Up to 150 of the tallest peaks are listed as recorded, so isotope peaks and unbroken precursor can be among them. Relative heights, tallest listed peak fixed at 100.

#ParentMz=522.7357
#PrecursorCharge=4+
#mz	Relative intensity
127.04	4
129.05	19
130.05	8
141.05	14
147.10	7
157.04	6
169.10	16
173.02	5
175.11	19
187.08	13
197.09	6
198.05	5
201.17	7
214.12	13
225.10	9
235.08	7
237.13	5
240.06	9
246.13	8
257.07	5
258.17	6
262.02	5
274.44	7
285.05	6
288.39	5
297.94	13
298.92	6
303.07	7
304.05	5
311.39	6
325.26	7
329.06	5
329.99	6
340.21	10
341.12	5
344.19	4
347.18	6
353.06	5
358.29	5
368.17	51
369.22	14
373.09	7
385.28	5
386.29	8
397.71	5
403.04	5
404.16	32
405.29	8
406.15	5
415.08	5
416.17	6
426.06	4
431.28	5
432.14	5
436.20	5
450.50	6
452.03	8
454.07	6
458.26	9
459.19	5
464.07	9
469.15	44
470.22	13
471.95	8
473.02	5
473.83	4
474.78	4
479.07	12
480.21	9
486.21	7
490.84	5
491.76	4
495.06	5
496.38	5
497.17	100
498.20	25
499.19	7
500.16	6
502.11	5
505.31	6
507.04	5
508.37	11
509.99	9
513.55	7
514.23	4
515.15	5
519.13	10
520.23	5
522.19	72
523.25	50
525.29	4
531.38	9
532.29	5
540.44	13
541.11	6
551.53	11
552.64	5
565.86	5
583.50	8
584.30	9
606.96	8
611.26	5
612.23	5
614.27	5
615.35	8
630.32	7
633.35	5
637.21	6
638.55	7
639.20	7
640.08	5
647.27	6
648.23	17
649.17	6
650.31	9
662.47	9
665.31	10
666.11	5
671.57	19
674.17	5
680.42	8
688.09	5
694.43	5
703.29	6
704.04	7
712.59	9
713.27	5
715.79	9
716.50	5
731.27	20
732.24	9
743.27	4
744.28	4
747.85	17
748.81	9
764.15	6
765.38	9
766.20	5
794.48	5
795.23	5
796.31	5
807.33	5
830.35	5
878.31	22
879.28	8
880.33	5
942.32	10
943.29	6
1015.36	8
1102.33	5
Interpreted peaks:
- a1, 129.05
- y1, 175.11
- b2, 214.12
- y2, 246.13
- a4, 340.21
- y3, 347.18
- b4, 368.17
- b4 isotope, 369.22
- y4, 404.16
- y4 isotope, 405.29
- b5, 497.17
- b5 isotope, 498.20
- y5, 519.13
- y5 isotope, 520.23
- y9-H2O^2 or y14^3, 531.38
- y9^2, 540.44
- y6, 648.23
- y6 isotope, 649.17
- b7, 665.31
- y13^2, 747.85
- y7, 795.23
- y8, 942.32
- y8 isotope, 943.29
Ranked matches:
1) RGPGEPAEQSHFM[Oxidation]EDGTAR | high, 99%
Modified residues: oxidation on M13; Elemental formula: C85H130N28O32S; Explained intensity: 29%; Observed mass: 2086.914 Da; Order not fixed by the main ion series: R1-G2, P3-G4, E8-S10

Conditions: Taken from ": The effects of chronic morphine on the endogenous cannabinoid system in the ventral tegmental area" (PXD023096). The biological source of the sample is Rattus norvegicus. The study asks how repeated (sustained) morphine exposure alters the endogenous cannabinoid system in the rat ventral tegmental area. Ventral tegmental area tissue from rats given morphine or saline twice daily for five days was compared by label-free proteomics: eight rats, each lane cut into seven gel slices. Acquisition was done on Orbitrap Fusion Lumos. MS2 resolution: low (0.5 m/z tolerance).